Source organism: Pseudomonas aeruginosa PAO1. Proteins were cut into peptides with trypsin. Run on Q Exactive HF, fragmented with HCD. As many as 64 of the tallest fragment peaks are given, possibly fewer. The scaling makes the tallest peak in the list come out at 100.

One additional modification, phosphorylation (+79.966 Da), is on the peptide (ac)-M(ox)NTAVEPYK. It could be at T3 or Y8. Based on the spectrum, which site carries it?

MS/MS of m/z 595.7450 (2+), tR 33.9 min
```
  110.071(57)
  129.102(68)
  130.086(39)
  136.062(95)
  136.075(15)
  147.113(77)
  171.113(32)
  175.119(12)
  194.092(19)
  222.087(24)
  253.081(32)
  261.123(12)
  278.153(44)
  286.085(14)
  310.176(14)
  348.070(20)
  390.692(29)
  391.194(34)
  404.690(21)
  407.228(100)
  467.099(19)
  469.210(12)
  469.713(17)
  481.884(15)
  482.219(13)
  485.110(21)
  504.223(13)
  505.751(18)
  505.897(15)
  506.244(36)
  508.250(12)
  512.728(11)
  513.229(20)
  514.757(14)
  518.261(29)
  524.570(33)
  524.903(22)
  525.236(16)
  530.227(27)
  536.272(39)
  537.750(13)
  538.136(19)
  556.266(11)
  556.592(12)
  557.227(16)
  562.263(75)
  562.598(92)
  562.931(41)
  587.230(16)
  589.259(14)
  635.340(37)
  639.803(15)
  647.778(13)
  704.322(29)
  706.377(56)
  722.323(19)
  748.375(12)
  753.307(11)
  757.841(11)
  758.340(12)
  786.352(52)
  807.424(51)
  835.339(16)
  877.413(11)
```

Fits T3, not Y8: y3 at 407.228, y4 at 536.272 and y6 at 706.377. The location is T3: (ac)-M(ox)NT(ph)AVEPYK.

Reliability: confident
Marked peaks: 147.113 (y1); 310.176 (y2); 407.228 (y3); 536.272 (y4); 635.340 (y5); 706.377 (y6); 485.110 (b3); 129.102 (y1-H2O); 130.086 (y1-NH3); 518.261 (y4-H2O); 286.085 (b2-H2O); 467.099 (b3-H2O); 538.136 (b4-H2O); 587.230 (parent-NH3++); 136.075 (imm(Y))